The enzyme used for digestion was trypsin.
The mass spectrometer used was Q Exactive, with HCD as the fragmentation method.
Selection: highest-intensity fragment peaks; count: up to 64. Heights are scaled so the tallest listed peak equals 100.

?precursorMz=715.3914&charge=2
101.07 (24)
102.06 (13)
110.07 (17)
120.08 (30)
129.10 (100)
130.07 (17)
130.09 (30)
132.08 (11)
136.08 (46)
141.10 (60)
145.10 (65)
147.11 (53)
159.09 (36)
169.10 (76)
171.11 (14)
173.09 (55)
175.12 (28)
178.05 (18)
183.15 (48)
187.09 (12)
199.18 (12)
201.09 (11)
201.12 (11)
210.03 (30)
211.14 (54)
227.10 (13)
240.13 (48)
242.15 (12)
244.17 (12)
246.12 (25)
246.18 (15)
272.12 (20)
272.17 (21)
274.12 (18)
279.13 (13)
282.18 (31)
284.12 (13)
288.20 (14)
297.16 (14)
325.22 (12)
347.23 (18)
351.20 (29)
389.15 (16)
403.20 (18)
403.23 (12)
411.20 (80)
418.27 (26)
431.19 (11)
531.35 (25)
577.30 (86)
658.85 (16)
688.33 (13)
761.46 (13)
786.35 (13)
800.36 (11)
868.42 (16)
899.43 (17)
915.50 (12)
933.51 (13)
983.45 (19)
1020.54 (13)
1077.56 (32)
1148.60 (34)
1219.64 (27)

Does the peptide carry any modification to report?
The answer is no.

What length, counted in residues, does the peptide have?
Number of residues: 15.

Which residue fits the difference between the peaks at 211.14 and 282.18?
They sit 71.04 apart, and that matches alanine (A) (residue mass 71.04).

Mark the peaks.
129.10 [y1-H2O], 130.09 [y1-NH3], 147.11 [y1], 183.15 [a2], 211.14 [b2], 240.13 [PAA internal], 246.18 [y2], 282.18 [b3], 297.16 [PAAG internal], 347.23 [y3], 418.27 [y4], 531.35 [y5], 658.85 [y14(2+)], 761.46 [y7], 800.36 [b9], 899.43 [b10], 915.50 [y9-H2O], 933.51 [y9], 1020.54 [y10], 1077.56 [y11], 1148.60 [y12], 1219.64 [y13]

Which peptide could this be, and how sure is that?
* LPAAGSGDMVLATVK [99%]
Likely also present: TASWDYQPEGFK (2+), giving 173.09 [b2], 351.20 [y3], 577.30 [y5], 868.42 [y7], 983.45 [y8]